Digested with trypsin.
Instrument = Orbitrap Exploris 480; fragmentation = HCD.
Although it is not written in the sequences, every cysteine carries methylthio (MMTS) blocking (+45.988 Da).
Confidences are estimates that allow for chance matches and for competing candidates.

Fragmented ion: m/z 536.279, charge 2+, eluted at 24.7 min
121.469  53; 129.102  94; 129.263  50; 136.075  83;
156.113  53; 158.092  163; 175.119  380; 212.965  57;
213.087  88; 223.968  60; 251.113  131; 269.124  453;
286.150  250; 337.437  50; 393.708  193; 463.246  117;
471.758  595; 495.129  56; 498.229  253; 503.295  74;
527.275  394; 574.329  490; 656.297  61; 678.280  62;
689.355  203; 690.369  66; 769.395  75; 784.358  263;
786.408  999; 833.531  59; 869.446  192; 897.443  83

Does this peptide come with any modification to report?
Modifications to report: none.

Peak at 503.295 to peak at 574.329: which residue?
Peak-to-peak difference 71.034; matches alanine (A), residue mass 71.037.

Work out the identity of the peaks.
y1 +R = 175.119, y5 = 503.295, y6 +A = 574.329, y7 +D = 689.355, y8 +P = 786.408, y8(2+) = 393.708, y9(2+) +R = 471.758, b2 +ER = 286.150, b4 +PD = 498.229, b6 +AS = 656.297, b8 +AG = 784.358, b9 +L = 897.443, y1-NH3 = 158.092, y9-NH3(2+) = 463.246, b2-NH3 = 269.124, a9 = 869.446, prec-H2O(2+) = 527.275, int(PD) = 213.087

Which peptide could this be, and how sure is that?
ERPDASAGLR
Conf.: very strong, 99%
Next best: n/a